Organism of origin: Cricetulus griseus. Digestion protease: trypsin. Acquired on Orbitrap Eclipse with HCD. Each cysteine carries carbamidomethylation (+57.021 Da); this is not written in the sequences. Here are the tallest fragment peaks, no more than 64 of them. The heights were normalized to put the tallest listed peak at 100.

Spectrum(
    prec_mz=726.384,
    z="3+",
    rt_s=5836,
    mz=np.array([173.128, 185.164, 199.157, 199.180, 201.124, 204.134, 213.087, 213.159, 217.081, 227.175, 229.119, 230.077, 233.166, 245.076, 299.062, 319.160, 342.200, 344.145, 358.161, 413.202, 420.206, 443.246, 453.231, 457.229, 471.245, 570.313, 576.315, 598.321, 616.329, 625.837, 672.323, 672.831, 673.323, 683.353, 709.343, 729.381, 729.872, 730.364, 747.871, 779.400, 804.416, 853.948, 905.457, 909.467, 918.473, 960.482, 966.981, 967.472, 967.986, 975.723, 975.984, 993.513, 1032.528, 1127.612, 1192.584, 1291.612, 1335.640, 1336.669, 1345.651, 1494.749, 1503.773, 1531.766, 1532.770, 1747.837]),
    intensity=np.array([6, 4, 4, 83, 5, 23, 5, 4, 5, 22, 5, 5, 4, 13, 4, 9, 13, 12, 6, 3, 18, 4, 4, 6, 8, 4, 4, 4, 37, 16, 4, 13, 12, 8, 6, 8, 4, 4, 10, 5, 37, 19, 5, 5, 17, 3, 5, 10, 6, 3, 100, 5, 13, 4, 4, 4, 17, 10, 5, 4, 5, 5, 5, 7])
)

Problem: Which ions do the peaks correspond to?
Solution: 204.134 [y2 +GK], 319.160 [y3 +D], 420.206 [y4 +T], 616.329 [y6 +PV], 993.513 [y9 +YTL], 625.837 [y11++ +TR], 683.353 [y12++ +D], 1494.749 [y13 +E], 747.871 [y13++], 804.416 [y14++ +I], 853.948 [y15++ +V], 918.473 [y16++ +E], 975.984 [y17++ +D], 1032.528 [y18++ +I], 227.175 [b2 +LI], 342.200 [b3 +D], 471.245 [b4 +E], 570.313 [b5 +V], 598.321 [y6-H2O], 966.981 [y17-H2O++], 967.472 [y17-NH3++], 453.231 [b4-H2O], 909.467 [b8-H2O], 199.180 [a2], 443.246 [a4], 173.128 [VT-CO internal], 185.164 [VI-CO internal], 201.124 [VT internal], 213.159 [VI internal], 217.081 [DT internal], 229.119 [ID internal], 245.076 [DE internal], 344.145 [DEV internal], 358.161 [IDE internal], 413.202 [PVTD internal], 457.229 [IDEV internal]

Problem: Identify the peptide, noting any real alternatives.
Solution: LIDEVIEDTRYTLPVTDGK
Assignment confidence: 99%
Close rivals: -

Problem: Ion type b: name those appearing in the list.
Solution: b2, b3, b4 and b5.

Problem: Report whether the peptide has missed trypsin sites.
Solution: 1 left uncut: after R10.

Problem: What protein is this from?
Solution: Myoferlin (Myof, A0A9J7JD84), residues 694 to 712; number of other genes with the same peptide: 2.